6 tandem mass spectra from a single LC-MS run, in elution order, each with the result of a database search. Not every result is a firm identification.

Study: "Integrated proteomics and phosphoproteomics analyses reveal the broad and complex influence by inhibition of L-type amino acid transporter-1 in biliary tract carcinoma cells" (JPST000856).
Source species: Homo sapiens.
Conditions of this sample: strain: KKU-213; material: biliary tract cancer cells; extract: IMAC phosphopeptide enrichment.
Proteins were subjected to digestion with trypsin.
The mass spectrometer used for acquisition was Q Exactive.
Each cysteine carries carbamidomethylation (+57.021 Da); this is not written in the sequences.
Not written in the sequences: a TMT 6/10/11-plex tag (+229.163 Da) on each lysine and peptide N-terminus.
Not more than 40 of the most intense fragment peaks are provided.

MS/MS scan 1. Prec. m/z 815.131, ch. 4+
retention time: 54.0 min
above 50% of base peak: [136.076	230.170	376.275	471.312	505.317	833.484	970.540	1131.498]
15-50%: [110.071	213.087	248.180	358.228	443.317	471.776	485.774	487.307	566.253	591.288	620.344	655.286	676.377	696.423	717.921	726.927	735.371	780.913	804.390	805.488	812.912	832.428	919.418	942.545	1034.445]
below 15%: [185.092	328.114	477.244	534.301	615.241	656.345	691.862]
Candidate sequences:
1. AGIPQHHPPM[+15.9949]AQNLQYPDDS[+79.9663]DDEK (very high, 99%)
Protein match: Nectin-1 (NECTIN1, Q15223)
Organism: Homo sapiens
Peak identities:
376.275  y1
505.317  y2
620.344  y3
735.371  y4
615.241  y8^2+
358.228  b2
471.312  b3
696.423  b5
833.484  b6
970.540  b7
485.774  b7^2+
534.301  b8^2+
656.345  b10^2+
691.862  b11^2+
812.912  b13^2+
487.307  y2-18
804.390  y5-98
919.418  y6-98
1034.445  y7-98
1131.498  y8-98
566.253  y8-98^2+
443.317  a3
805.488  a6
942.545  a7
185.092  internal PD-28
213.087  internal PD
328.114  internal PDD
655.286  internal PPM[+15.9949]AQN
110.071  imm H
136.076  imm Y
230.170  intact tag

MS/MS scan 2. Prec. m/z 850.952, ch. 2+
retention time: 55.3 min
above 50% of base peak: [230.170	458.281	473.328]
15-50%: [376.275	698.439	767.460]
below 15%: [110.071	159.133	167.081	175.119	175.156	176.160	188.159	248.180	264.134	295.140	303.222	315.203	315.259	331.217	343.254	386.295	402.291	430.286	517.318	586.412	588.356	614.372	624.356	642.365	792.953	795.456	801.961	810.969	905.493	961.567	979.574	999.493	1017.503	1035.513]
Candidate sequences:
1. TVSAS[+79.9663]STGDLPK (low, 45%)
2. TVSASS[+79.9663]TGDLPK (very low, 30%)
3. TVSASST[+79.9663]GDLPK (very low, 15%)
Same sequence; the site is what is uncertain.
Protein match: SRSF protein kinase 2 (SRPK2, P78362)
Organism: Homo sapiens
Peak identities (first sequence):
376.275  y1
473.328  y2
586.412  y3
331.217  b1
430.286  b2
517.318  b3
588.356  b4
1017.503  b9-98
303.222  a1
402.291  a2
801.961  precursor-98^2+
230.170  intact tag

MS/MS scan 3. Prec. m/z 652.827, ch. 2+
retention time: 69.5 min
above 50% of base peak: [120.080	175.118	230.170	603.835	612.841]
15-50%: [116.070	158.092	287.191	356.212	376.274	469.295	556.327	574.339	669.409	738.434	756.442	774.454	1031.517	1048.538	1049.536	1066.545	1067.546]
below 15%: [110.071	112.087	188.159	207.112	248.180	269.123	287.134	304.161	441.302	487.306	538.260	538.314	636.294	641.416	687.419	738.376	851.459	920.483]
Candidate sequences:
1. GS[+79.9663]LSLSFER (very high, 99%)
Protein match: Receptor-interacting serine/threonine-protein kinase 4 (RIPK4, P57078)
Organism: Homo sapiens
Peak identities:
175.118  y1
304.161  y2
538.260  y4
738.376  y6
851.459  y7
287.191  b1
158.092  y1-17
287.134  y2-17
920.483  y8-98
356.212  b2-98
469.295  b3-98
556.327  b4-98
636.294  b4-18
669.409  b5-98
756.442  b6-98
603.835  precursor-98^2+
112.087  imm R-17
120.080  imm F
230.170  intact tag

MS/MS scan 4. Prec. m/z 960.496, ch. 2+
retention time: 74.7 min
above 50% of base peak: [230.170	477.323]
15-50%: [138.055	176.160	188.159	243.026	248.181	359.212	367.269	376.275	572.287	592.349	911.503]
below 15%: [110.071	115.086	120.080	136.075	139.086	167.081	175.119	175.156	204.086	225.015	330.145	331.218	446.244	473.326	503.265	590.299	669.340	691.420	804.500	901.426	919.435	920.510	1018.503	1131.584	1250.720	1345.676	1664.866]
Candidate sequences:
1. ESGS[+79.9663]PYSVLVDTK (low, 55%)
2. ESGSPYS[+79.9663]VLVDTK (low, 45%)
Same sequence; the site is what is uncertain.
Protein match: Zinc finger protein 652 (ZNF652, Q9Y2D9)
Organism: Homo sapiens
Peak identities (first sequence):
376.275  y1
477.323  y2
592.349  y3
691.420  y4
804.500  y5
1250.720  y9
359.212  b1
446.244  b2
503.265  b3
572.287  b4-98
669.340  b5-98
919.435  b7-98
1018.503  b8-98
1131.584  b9-98
1345.676  b11-98
331.218  a1
911.503  precursor-98^2+
136.075  imm Y
230.170  intact tag

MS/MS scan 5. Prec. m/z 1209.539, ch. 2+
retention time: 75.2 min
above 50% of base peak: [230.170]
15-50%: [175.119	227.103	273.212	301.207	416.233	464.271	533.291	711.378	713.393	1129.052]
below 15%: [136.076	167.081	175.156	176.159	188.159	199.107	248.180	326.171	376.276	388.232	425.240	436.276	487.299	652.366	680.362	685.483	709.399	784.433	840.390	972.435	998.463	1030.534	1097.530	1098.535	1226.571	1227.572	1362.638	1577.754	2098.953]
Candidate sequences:
1. AYS[+79.9663]FCGTVEYM[+15.9949]APEVVNR (very high, 98%)
Peak identities:
175.119  y1
388.232  y3
487.299  y4
713.393  y6
784.433  y7
301.207  b1
464.271  b2
1030.534  y9-64
533.291  b3-98
680.362  b4-98
840.390  b5-98
998.463  b7-98
1097.530  b8-98
1226.571  b9-98
273.212  a1
436.276  a2
199.107  internal PE-28
227.103  internal PE
326.171  internal PEV
425.240  internal PEVV
136.076  imm Y
230.170  intact tag
1098.535  b8-98 isotope
1227.572  b9-98 isotope

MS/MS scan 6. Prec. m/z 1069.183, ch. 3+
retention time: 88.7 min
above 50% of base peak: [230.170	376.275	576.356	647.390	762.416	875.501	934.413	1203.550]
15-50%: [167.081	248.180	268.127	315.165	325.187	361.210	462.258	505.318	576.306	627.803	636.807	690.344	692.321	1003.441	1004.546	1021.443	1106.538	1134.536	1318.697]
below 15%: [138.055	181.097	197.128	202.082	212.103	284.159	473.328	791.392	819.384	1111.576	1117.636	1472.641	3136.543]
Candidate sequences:
1. MTNNEDSLS[+79.9663]PTSSTLSNLELDAAEK (moderate, 80%)
2. MTNNEDSLSPTS[+79.9663]STLSNLELDAAEK (very low, 5%)
3. MTNNEDSLSPTSS[+79.9663]TLSNLELDAAEK (very low, 5%)
Same sequence; the site is what is uncertain.
Protein match: Myocardin-related transcription factor B (MRTFB, Q9ULH7)
Organism: Homo sapiens
Peak identities (first sequence):
376.275  y1
505.318  y2
576.356  y3
647.390  y4
762.416  y5
875.501  y6
1004.546  y7
1117.636  y8
1318.697  y10
361.210  b1
462.258  b2
576.306  b3
690.344  b4
819.384  b5
934.413  b6
1021.443  b7
1134.536  b8
1003.441  b7-18
1203.550  b9-98
791.392  a5
1106.538  a8
202.082  internal SN
315.165  internal LSN
230.170  intact tag